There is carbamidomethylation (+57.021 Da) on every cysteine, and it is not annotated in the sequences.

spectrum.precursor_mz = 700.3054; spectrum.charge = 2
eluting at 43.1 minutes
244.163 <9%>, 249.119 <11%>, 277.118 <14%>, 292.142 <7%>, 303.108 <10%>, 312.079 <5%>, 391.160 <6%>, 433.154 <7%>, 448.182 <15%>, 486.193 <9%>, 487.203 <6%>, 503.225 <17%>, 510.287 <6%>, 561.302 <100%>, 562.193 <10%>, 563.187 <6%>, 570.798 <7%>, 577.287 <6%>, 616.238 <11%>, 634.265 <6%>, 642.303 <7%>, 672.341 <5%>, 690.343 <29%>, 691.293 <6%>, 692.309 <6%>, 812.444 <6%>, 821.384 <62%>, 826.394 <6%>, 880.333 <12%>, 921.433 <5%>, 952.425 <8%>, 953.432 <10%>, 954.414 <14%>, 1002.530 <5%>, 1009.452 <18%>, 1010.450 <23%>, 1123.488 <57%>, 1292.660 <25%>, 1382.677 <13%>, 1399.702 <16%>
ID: FENGMMEPGYPK
Confidence: 99%
Mods: none
Molecular formula: C62H90N14O19S2
Calculated monoisotopic mass: 1398.5948 Da
Explained intensity: 61%
Bond coverage: 7 of 11
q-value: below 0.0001
Precursor neutral mass: 1398.596 Da
What each peak is:
ion	m/z
y(2)	244.16
a(2)	249.12
b(2)	277.12
b(3)	391.16
b(4)	448.18
y(5)	561.30
b(5)-17	562.19
y(6)	690.34
prec-18(2+)	691.29
y(7)	821.38
y(8)	952.43
y(9)	1009.45
y(9) iso1	1010.45
y(10)	1123.49

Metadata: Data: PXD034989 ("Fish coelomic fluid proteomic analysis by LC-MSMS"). The enzyme used for digestion was trypsin. Instrument: timsTOF Pro.